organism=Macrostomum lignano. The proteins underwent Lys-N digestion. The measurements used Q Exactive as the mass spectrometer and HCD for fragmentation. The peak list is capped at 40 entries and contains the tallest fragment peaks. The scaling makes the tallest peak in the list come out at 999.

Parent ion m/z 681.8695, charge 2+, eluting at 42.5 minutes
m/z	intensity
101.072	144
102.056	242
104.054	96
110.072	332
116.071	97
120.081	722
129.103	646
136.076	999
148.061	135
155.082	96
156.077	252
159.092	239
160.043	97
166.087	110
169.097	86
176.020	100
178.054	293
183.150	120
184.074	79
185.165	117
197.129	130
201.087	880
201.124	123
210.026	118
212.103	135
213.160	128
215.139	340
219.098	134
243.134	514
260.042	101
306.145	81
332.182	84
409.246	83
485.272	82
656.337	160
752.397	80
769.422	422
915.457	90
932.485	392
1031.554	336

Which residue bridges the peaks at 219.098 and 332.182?
Observed 113.084, residue mass 113.084, matched to leucine or isoleucine (L/I).

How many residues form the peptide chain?
It contains 12 residues.

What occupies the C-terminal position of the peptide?
Alanine, i.e. A.

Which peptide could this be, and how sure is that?
1. KQLDGNLYVLEA: 99%

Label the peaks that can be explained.
219.098 = y2 +EA | 332.182 = y3 +L | 485.272 = b4 | 656.337 = b6 +GN | 769.422 = b7 +L | 932.485 = b8 +Y | 1031.554 = b9 +V | 201.087 = y2-18 | 752.397 = b7-17 | 915.457 = b8-17 | 101.072 = immonium Q | 102.056 = immonium E | 136.076 = immonium Y

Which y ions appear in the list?
y2 and y3.

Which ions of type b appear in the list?
b4, b6, b7, b8 and b9.